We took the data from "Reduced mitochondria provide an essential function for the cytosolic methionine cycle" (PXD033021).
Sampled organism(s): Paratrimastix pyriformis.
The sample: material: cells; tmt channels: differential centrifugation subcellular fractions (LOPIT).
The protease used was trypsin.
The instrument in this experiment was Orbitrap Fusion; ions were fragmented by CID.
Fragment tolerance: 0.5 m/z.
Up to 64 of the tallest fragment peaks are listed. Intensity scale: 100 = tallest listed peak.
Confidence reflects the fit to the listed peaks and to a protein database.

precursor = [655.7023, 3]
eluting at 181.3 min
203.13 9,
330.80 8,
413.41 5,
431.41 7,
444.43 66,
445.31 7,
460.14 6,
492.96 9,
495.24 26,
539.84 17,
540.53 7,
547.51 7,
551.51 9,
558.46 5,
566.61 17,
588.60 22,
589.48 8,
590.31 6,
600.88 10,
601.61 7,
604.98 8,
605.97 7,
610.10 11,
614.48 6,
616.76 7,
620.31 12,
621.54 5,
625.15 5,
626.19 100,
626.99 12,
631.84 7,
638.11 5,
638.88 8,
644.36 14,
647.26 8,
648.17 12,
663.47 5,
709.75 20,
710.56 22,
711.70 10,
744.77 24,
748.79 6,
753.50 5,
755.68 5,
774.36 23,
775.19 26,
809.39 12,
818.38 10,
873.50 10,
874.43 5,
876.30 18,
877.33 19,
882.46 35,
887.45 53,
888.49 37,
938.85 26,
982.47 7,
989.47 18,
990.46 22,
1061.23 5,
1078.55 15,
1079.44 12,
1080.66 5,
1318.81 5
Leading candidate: (tmt)-LFVANLPFSVTSEQLA
Confidence: 0.90
Modified residues: a TMT 6/10/11-plex tag on the N-terminus; Elemental formula: C89[13C]4H146N19[15N]O26; Calculated monoisotopic mass: 1964.0822 Da; Precursor mass error: +1.5 ppm; Matched intensity: 41%; Bonds covered: 11 of 15; Source protein: Glycine-rich RNA binding protein (PAPYR_9071, A0ABQ8U990); Protein positions: 452-467; Species: Paratrimastix pyriformis; Neutral mass: 1964.085 Da
Marked peaks: {"b6^2+": 444.43, "b6": 887.45, "b6 iso1": 888.49, "b14^2+": 882.46, "b15^2+": 938.85, "b5": 774.36, "b11^2+": 709.75, "b8^2+": 566.61, "y10": 1078.55, "y6": 648.17, "y10 iso1": 1079.44, "b9^2+": 610.10, "b13^2+": 818.38, "b9-18^2+": 600.88, "y2": 203.13, "b7^2+": 492.96, "b4^2+ or y3": 330.80, "y4": 460.14, "b12^2+": 753.50}